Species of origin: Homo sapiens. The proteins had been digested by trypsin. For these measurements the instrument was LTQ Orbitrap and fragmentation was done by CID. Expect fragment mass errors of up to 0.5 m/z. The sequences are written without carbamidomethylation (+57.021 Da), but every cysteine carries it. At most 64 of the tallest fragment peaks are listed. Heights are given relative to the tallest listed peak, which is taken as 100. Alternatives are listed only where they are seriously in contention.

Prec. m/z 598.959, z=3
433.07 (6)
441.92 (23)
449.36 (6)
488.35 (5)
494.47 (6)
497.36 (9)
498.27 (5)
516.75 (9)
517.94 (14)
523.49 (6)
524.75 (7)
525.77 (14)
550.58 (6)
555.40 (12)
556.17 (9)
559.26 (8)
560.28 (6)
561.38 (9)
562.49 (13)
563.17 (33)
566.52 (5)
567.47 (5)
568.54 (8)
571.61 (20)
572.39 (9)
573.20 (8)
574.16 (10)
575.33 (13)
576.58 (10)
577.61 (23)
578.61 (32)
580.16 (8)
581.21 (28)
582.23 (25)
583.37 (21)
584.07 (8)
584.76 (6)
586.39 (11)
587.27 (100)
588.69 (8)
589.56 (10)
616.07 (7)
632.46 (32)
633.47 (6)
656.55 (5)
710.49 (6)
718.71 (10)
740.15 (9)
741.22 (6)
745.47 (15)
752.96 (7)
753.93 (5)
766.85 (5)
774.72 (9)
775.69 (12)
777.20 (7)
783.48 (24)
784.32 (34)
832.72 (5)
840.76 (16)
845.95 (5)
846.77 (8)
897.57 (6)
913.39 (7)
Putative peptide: LNSH(ox)M(ox)NALHLGSQANR
Est. probability: 0.65
Assigned peaks:
mz,ion
441.92,y8^2+
488.35,y4
525.77,b9^2+
575.33,y5
587.27,a5
632.46,y6
633.47,y6 13C
718.71,b13^2+
745.47,y7
784.32,y14^2+
913.39,b8